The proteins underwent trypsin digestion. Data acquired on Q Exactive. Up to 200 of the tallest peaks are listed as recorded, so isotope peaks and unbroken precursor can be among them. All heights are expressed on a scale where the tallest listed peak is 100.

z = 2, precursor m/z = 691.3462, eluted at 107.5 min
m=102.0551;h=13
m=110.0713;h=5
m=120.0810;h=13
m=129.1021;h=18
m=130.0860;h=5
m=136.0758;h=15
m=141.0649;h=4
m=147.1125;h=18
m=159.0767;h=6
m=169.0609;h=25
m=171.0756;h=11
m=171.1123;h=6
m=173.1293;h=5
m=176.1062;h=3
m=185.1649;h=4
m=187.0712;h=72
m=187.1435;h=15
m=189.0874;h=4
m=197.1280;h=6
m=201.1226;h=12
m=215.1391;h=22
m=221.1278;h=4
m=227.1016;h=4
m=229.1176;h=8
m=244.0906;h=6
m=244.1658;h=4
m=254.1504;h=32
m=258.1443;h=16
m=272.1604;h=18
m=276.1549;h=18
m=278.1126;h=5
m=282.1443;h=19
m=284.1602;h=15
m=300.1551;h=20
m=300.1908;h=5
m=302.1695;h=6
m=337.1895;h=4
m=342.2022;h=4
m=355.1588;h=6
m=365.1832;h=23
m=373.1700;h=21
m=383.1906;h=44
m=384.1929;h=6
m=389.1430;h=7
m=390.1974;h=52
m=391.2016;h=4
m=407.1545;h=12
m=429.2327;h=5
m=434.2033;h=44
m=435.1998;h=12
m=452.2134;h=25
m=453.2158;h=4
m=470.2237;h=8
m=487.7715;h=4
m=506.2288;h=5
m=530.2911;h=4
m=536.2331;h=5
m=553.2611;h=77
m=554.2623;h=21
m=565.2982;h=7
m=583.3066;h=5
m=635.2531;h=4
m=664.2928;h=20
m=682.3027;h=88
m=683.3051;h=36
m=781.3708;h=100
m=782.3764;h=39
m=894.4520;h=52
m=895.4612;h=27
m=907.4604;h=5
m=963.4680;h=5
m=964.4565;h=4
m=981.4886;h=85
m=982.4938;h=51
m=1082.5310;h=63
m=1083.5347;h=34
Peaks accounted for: a1 102.0551, y1-H2O 129.1021, y1-NH3 130.0860, immonium Y 136.0758, y1 147.1125, a2 159.0767, b2-H2O 169.0609, internal TS-H2O 171.0756, internal GL 171.1123, internal SL-CO 173.1293, b2 187.0712, internal LT-CO 187.1435, internal TS 189.0874, internal LT-H2O 197.1280, internal SL 201.1226, internal LT 215.1391, internal VE 229.1176, internal NE 244.0906, y2-H2O 258.1443, a3 272.1604, y2 276.1549, internal YN 278.1126, b3-H2O 282.1443, internal LTS-H2O 284.1602, b3 300.1551, internal SLV 300.1908, internal LTS 302.1695, internal LVE 342.2022, y3-NH3 373.1700, b4-H2O 383.1906, b4-H2O iso1 384.1929, internal EYN-H2O 389.1430, y3 390.1974, y3 iso1 391.2016, internal EYN 407.1545, internal SLVE 429.2327, b5-H2O 470.2237, y4-NH3 536.2331, y4 553.2611, y4 iso1 554.2623, b6-H2O 583.3066, y5-H2O 664.2928, y5 682.3027, y5 iso1 683.3051, y6 781.3708, y6 iso1 782.3764, y7 894.4520, y7 iso1 895.4612, y8-H2O 963.4680, y8-NH3 964.4565, y8 981.4886, y8 iso1 982.4938, y9 1082.5310, y9 iso1 1083.5347
Possible peptides:
1. EGLTSLVEYNEK (99%)
Elemental formula: C60H96N14O23; Monoisotopic mass: 1380.6773 Da; Error: +0.4 ppm; Explained intensity: 85%; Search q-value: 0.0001